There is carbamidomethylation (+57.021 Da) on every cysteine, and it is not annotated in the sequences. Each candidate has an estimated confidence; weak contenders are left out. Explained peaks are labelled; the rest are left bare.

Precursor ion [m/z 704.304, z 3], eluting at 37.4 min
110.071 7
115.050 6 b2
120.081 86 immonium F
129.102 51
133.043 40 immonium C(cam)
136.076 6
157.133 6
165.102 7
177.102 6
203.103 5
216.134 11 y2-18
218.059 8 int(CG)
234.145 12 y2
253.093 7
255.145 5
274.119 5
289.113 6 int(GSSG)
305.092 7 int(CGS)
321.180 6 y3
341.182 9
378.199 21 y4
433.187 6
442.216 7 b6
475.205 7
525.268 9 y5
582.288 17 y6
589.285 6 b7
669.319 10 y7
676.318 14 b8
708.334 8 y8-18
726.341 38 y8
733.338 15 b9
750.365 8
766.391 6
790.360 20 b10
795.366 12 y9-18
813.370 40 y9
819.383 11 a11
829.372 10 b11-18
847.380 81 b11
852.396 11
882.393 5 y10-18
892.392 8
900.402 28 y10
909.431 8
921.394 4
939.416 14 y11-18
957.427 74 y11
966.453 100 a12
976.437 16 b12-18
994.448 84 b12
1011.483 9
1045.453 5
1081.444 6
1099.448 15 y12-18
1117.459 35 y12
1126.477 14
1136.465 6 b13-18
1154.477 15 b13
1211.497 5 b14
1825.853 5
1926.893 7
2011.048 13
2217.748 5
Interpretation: GGGGGRFSGGGFCGSSGSGFGSKS [very strong]
Elemental formula: C86H127N29O32S
Calculated monoisotopic mass: 2109.8923 Da
Explained intensity: 79%
Bonds covered: 18 of 23
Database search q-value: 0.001
Source protein: Keratin, type II cytoskeletal 1 (Krt1, P04104)

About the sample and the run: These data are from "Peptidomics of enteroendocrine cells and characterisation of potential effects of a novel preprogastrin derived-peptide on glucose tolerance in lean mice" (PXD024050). The sample was taken from Mus musculus. Prep note: protease digestion skipped. The spectra were recorded on Q Exactive.